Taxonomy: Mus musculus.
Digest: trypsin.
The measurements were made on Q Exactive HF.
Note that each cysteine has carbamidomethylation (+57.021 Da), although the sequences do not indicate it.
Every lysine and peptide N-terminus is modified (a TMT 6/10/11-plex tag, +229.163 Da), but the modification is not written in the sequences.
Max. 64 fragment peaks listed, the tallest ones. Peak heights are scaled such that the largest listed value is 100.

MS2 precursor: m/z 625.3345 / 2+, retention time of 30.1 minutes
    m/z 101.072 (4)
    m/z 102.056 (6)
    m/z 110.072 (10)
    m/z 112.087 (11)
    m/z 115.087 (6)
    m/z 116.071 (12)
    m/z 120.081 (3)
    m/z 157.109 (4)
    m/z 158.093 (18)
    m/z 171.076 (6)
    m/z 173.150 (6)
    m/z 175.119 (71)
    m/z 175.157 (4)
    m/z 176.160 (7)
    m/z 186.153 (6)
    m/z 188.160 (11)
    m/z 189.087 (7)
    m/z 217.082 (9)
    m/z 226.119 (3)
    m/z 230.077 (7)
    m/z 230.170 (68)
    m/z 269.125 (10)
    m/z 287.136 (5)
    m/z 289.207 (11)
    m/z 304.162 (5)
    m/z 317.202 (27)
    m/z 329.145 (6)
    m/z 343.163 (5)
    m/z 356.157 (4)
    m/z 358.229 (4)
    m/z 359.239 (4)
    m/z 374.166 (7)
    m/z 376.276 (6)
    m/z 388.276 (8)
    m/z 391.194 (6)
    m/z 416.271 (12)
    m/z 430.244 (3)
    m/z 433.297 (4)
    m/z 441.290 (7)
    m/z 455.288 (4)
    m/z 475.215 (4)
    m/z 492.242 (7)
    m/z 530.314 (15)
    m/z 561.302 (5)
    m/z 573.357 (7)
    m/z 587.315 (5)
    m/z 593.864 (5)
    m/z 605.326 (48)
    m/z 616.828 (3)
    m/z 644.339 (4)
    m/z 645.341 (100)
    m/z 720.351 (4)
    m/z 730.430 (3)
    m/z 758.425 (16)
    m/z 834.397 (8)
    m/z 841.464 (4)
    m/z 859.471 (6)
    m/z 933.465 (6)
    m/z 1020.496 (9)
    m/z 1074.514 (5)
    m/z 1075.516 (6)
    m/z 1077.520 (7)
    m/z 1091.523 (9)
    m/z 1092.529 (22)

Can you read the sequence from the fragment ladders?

For the precursor at m/z 625.3345 in charge state 2+, the neutral mass is 1248.654 Da.

From the C-terminus, the y series, with water plus one proton (19.018) as its origin:
y1 175.119: +156.101 = R
y2 304.162: +129.043 = maybe E
y3 391.194: +87.032 = S
y4 492.242: +101.048 = T
y5 605.326: +113.084 = L/I
y6 720.351: +115.025 = D
y7 834.397: +114.046 = N
y8 933.465: +99.068 = V
What remains between the final y ion and the whole peptide (MH+)? 316.20 = S with the terminal +229.16

b series | from N-terminus | start H+ (1.007):
b1 317.202: +316.195 = S with the terminal +229.16
b2 416.271: +99.069 = V
b3 530.314: +114.043 = N
b4 645.341: +115.027 = D
b5 758.425: +113.084 = L/I
b6 859.471: +101.046 = T
Final b -> MH+ less water: 372.18 = unidentified residues

What the steps support is SVNDLTS[gap 129.043]R; they leave the rest open. Leu and Ile weigh the same, so both are written L.

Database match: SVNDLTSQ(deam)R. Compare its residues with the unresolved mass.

129.043 = Q(deam) (calculated 129.043)
Calculated mass 1248.651 Da; observed 1248.654 Da.

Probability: 0.99
Peak assignments:
y1: 175.119
y2: 304.162
y3: 391.194
y4: 492.242
y5: 605.326
y6: 720.351
y7: 834.397
y8: 933.465
b1: 317.202
b2: 416.271
b3: 530.314
b4: 645.341
b5: 758.425
b6: 859.471
y1-H2O: 157.109
y1-NH3: 158.093
y2-NH3: 287.136
y3-NH3: 374.166
y4-NH3: 475.215
y5-H2O: 587.315
b6-H2O: 841.464
a1: 289.207
a2: 388.276
a5: 730.430
internal TS-H2O: 171.076
internal TS: 189.087
internal SQ(deam): 217.082
internal ND: 230.077
internal VND: 329.145
internal NDL: 343.163
R-NH3 immonium: 112.087
tag ion: 230.170